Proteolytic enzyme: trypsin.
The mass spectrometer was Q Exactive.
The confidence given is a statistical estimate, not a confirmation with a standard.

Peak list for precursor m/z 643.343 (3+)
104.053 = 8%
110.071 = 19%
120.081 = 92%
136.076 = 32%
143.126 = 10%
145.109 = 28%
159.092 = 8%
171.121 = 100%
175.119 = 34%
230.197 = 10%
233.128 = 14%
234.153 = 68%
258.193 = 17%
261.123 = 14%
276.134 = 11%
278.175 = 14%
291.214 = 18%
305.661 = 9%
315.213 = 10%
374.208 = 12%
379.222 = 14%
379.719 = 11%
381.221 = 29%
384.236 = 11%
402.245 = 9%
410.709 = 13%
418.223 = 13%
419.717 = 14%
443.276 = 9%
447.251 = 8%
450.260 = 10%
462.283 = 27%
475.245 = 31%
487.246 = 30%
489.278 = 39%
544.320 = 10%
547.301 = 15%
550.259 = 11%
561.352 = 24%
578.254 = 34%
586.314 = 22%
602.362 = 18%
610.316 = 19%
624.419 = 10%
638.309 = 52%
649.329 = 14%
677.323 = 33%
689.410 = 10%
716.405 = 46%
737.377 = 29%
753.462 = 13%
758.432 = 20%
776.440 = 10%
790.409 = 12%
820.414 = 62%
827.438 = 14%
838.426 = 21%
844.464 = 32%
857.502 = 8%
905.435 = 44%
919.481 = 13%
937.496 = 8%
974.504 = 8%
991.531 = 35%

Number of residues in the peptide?
Its length is 15 residues.

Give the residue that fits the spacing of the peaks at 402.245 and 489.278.
Delta = 87.033; match: serine (S) (residue mass 87.032).

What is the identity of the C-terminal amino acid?
Arginine (R).

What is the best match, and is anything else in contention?
(itraq4)-IGC(cam)YVTVFQNISNLR [near certain, 99%]

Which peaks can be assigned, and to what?
immonium F: 120.081
immonium Y: 136.076
whole tag: 145.109
y1: 175.119
a1: 230.197
b1: 258.193
internal-FQ: 276.134
b2: 315.213
y3-H2O: 384.236
y3: 402.245
a3: 447.251
b3: 475.245
y4: 489.278
y5: 602.362
a4: 610.316
b4: 638.309
y6: 716.405
b5: 737.377
b6-H2O: 820.414
y7-NH3: 827.438
b6: 838.426
y7: 844.464
b7-H2O: 919.481
b7: 937.496
y8-NH3: 974.504
y8: 991.531

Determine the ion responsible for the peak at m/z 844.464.
Ion y7 is the peak at m/z 844.464: the last 7 residues (QNISNLR), charge 1+.